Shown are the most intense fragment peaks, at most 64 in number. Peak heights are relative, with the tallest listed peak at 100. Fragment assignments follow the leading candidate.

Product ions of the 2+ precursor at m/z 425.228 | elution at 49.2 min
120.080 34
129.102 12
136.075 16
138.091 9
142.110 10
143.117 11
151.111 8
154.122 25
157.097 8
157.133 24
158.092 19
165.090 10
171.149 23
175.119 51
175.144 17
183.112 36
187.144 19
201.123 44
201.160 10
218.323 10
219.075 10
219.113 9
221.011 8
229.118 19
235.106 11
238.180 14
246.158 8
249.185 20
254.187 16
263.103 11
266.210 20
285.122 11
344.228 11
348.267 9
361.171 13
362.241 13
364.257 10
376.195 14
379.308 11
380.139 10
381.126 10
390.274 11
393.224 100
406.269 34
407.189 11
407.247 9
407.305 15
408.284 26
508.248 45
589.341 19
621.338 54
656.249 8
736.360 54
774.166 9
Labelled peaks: 175.119 y1, 246.158 y2, 393.224 y3, 508.248 y4, 621.338 y5, 736.360 y6, 229.118 b2, 158.092 y1-NH3, 376.195 y3-NH3, 201.123 a2, 219.113 internal FA, 235.106 internal DF-CO, 263.103 internal DF, 120.080 imm(F)
First choice: LDLDFAR
Confidence: firm, 99%
Competing matches: none in contention
Modifications: none | Chemical formula: C38H60N10O12 | Calculated mass: 848.4392 Da | Backbone bonds with an ion: 6 of 6 | Measured neutral mass: 848.441 Da

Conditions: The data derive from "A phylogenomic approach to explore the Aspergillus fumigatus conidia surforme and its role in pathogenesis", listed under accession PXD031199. Trypsin shaving of the conidial surface of four Aspergillus species (A. fumigatus, A. fischeri, A. oerlinghausenensis, A. lentulus) in resting and swollen (4 h germinated) conidia. The aim is to find surface proteins unique to A. fumigatus. Three biological replicates per species. Sample details: material: conidial surface peptides (trypsin shaving); medium: potato dextrose agar. Protease used: trypsin. Note that the instrument was Q Exactive HF.